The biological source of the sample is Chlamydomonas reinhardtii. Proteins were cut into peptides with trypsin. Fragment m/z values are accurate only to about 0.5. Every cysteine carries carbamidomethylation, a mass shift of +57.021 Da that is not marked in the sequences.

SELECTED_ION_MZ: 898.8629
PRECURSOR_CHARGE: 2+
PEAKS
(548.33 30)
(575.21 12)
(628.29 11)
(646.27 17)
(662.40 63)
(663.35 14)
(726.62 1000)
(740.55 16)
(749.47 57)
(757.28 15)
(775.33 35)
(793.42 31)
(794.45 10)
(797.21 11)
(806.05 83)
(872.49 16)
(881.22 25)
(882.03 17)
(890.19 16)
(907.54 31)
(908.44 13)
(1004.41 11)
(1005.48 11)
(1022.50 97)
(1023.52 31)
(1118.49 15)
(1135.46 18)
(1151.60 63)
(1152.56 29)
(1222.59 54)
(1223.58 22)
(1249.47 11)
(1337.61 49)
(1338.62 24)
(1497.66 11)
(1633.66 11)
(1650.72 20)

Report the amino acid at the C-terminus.
Lysine, symbol K.

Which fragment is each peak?
548.33 (y4) | 662.40 (y5 +N) | 793.42 (y6 +M) | 907.54 (y7 +N) | 1022.50 (y8 +D) | 1151.60 (y9 +E) | 1222.59 (y10 +A) | 1337.61 (y11 +D) | 749.47 (y12²⁺ +C) | 806.05 (y13²⁺ +L) | 646.27 (b6) | 775.33 (b7 +E) | 1135.46 (b10 +DNM) | 1249.47 (b11 +N) | 1650.72 (b14 +CQL) | 628.29 (b6-H2O) | 1633.66 (b14-NH3) | 663.35 (y5 iso1) | 794.45 (y6 iso1) | 908.44 (y7 iso1) | 1023.52 (y8 iso1) | 1152.56 (y9 iso1) | 1223.58 (y10 iso1) | 1338.62 (y11 iso1)

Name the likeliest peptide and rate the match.
GELCDAEDNMNCQLK 99%

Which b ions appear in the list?
b6, b7, b10, b11 and b14.

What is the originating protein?
Small nuclear ribonucleoprotein Sm D3 (CHLRE_10g455300v5, A8I0E2), residues 35 to 49.